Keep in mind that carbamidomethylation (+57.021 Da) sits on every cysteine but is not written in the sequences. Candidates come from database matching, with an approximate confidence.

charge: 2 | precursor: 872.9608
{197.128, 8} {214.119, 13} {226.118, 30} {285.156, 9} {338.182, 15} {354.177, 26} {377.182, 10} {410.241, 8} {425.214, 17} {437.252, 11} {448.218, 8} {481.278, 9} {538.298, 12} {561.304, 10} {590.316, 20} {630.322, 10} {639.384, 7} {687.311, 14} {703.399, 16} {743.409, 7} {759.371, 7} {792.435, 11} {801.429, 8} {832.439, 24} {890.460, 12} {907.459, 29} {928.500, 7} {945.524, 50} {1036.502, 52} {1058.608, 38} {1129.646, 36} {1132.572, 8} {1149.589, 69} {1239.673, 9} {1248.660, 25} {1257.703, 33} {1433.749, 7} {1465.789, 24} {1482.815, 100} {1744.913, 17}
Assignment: FDPQQAILEISENLK 99%
Modifications: none
Elemental formula: C78H125N19O26
Mass error: +1.6 ppm
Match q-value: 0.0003
Precursor neutral mass: 1743.907 Da
Order taken from the database: F1-D2, P3-Q4, S11-K15
Annotation: 590.316 (y5), 703.399 (y6), 832.439 (y7), 945.524 (y8), 1058.608 (y9), 1129.646 (y10), 1257.703 (y11), 1482.815 (y13), 687.311 (b6), 928.500 (y8-NH3), 1465.789 (y13-NH3), 1744.913 (p), 226.118 (internal-PQ), 354.177 (internal-PQQ), 425.214 (internal-PQQA), 538.298 (internal-PQQAI)

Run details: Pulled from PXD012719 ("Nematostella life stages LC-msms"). The origin of the sample is Nematostella vectensis. Cleaved with trypsin. The mass spectrometer used for acquisition was Q Exactive. Charge deconvolution was applied to those fragments whose charge was readable.